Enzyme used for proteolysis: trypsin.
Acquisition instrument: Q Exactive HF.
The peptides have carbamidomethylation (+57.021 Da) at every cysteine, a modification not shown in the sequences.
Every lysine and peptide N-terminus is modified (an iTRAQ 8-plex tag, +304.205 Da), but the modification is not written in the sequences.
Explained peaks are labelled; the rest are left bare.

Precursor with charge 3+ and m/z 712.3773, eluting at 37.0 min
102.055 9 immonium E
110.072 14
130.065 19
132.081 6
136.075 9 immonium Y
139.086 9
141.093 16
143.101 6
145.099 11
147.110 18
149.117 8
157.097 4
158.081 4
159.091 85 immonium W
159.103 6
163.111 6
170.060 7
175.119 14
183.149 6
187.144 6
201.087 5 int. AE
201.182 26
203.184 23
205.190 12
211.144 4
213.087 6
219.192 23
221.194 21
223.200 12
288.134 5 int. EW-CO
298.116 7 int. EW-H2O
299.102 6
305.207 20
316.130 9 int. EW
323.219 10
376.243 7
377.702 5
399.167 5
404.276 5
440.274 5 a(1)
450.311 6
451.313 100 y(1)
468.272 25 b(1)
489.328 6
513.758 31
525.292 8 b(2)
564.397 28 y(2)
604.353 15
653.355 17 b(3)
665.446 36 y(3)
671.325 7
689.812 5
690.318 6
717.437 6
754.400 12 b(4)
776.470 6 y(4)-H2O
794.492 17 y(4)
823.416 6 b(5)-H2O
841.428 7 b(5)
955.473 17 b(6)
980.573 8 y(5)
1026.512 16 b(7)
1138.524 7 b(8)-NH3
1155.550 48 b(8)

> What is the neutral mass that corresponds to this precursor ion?
2134.110 Da, from (m/z − 1.00728) × 3.

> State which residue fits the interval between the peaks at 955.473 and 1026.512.
The interval measures 71.039 and matches alanine (A), residue mass 71.037.

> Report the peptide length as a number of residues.
Length: 13 residues.

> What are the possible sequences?
YGQTSNAEWETIK
Confidence: 0.99